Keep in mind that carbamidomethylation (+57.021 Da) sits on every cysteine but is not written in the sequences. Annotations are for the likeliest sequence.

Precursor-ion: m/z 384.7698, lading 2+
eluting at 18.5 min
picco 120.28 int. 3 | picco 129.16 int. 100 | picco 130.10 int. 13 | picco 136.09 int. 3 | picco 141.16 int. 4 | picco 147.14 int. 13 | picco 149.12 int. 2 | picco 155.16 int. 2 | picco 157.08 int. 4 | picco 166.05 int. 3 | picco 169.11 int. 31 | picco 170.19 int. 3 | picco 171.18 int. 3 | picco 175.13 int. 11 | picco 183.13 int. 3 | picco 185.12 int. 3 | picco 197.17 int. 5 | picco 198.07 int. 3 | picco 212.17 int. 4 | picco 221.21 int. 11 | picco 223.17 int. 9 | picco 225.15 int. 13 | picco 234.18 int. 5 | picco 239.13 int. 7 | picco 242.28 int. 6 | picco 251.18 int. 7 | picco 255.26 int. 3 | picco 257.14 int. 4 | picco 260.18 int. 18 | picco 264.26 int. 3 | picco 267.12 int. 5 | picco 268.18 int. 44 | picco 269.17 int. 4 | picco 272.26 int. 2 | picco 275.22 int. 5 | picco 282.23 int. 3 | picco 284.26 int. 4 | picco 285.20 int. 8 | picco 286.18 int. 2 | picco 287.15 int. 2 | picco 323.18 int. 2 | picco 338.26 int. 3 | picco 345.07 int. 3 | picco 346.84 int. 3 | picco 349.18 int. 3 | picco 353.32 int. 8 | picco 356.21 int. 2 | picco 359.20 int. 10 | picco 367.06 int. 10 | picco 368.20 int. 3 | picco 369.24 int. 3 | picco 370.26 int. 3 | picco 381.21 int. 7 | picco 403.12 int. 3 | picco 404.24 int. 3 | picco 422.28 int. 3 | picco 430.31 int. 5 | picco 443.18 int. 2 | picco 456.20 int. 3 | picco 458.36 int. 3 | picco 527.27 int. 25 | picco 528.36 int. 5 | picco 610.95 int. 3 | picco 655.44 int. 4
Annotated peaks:
y1-H2O	129.16
y1	147.14
b2-NH3	225.15
y2	260.18
y3	359.20
y4	430.31
y5	527.27
y5 13C	528.36
y6	655.44
Peptide matches:
#1 IKPAVIK, 50%
#2 IKPAVLK, 50%
These differ only by I and L, which have the same mass.

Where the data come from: Species: Homo sapiens. Digestion protease: trypsin. The fragmentation method was HCD, and the measurements were made on Q Exactive HF. MS2 resolution: low (0.5 m/z tolerance).